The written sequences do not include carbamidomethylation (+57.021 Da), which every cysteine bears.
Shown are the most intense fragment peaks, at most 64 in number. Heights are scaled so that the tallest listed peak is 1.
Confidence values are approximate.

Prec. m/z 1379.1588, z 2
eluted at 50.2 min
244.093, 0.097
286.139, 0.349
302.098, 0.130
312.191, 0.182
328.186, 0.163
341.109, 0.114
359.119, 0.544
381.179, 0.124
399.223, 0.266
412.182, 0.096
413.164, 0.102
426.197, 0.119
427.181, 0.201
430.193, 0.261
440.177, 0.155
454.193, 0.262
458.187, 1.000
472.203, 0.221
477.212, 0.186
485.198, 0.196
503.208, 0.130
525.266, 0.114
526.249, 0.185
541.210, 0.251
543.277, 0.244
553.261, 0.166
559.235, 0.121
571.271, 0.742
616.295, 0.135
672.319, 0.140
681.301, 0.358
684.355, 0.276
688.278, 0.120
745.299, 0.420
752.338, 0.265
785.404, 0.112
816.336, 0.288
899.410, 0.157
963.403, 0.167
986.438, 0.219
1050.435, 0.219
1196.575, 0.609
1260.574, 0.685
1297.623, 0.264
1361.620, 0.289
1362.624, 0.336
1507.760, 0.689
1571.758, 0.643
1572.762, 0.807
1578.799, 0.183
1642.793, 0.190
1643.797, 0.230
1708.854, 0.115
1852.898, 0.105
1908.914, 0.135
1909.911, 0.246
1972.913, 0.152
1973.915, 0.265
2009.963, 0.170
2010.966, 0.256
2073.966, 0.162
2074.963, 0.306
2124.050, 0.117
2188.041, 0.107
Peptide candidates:
1. GDADVIITGGSEAPITPLSFAGFCSM(ox)K	very strong
PTMs: oxidation on M26
Molecular formula: C120H189N29O41S2
Share of listed intensity explained: 85%
Backbone bonds with an ion: 17 of 26
Protein: 3-oxoacyl-[acyl-carrier-protein] synthase 2 (Cthe_0932, A3DDY7)
Location: 180-206
Residues whose order the peaks leave open: G1-A3, G9-E12, P14-I15, P17-L18, S25-K27
Matched peaks:
244.093, 0.097 [b3]
286.139, 0.349 [internal-ADV]
302.098, 0.130 [internal-DAD]
312.191, 0.182 [internal-PIT]
328.186, 0.163 [internal-DVI]
341.109, 0.114 [b4-18]
359.119, 0.544 [b4]
381.179, 0.124 [y3]
399.223, 0.266 [internal-ADVI]
412.182, 0.096 [?]
413.164, 0.102 [?]
426.197, 0.119 [?]
427.181, 0.201 [?]
430.193, 0.261 [a5]
440.177, 0.155 [b5-18]
454.193, 0.262 [?]
458.187, 1.000 [b5]
472.203, 0.221 [?]
477.212, 0.186 [y4-64]
485.198, 0.196 [?]
503.208, 0.130 [?]
525.266, 0.114 [?]
526.249, 0.185 [?]
541.210, 0.251 [y4]
543.277, 0.244 [a6]
553.261, 0.166 [b6-18]
559.235, 0.121 [?]
571.271, 0.742 [b6]
616.295, 0.135 [?]
672.319, 0.140 [?]
681.301, 0.358 [y6-64]
684.355, 0.276 [b7]
688.278, 0.120 [y5]
745.299, 0.420 [y6]
752.338, 0.265 [y7-64]
785.404, 0.112 [b8]
816.336, 0.288 [y7]
899.410, 0.157 [y8-64]
963.403, 0.167 [y8]
986.438, 0.219 [y9-64]
1050.435, 0.219 [y9]
1196.575, 0.609 [y11-64]
1260.574, 0.685 [y11]
1297.623, 0.264 [y12-64]
1361.620, 0.289 [y12]
1362.624, 0.336 [y12 13C]
1507.760, 0.689 [y14-64]
1571.758, 0.643 [y14]
1572.762, 0.807 [y14 13C]
1578.799, 0.183 [y15-64]
1642.793, 0.190 [y15]
1643.797, 0.230 [y15 13C]
1708.854, 0.115 [?]
1852.898, 0.105 [?]
1908.914, 0.135 [y19-64]
1909.911, 0.246 [y19-64 13C]
1972.913, 0.152 [y19]
1973.915, 0.265 [y19 13C]
2009.963, 0.170 [y20-64]
2010.966, 0.256 [y20-64 13C]
2073.966, 0.162 [y20]
2074.963, 0.306 [y20 13C]
2124.050, 0.117 [?]
2188.041, 0.107 [?]

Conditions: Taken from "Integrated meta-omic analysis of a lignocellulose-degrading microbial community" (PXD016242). The protein sample was treated with trypsin for digestion. These are HCD spectra acquired on Q Exactive.